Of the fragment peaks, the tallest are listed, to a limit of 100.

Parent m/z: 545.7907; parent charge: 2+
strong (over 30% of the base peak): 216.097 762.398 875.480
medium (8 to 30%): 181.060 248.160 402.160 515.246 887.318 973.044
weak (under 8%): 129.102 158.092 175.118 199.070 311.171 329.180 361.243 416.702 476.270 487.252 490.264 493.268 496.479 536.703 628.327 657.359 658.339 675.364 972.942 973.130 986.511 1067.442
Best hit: SQLSQADITK (prob. 0.99)
Theoretical neutral mass: 1089.5666 Da | Mass error: +0.2 ppm | Bonds covered: 6 of 9 | Protein: Uncharacterized protein (SS50377_17737, V6LPP6) | Residues: 759-768 | Taxon: Spironucleus salmonicida | Measured neutral mass: 1089.567 Da
Peak identities: 248.160: y2, 361.243: y3, 476.270: y4, 675.364: y6, 762.398: y7, 875.480: y8, 216.097: b2, 329.180: b3, 129.102: y1-H2O, 657.359: y6-H2O, 658.339: y6-NH3, 986.511: y9-NH3, 493.268: y9-H2O++, 199.070: b2-NH3, 311.171: b3-H2O, 402.160: int. SQAD

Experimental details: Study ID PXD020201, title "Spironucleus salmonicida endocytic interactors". The biological material was derived from Spironucleus salmonicida. Experimental condition: extract: native anti-HA co-immunoprecipitation eluate. Digest: trypsin. Instrument = Orbitrap Fusion Lumos.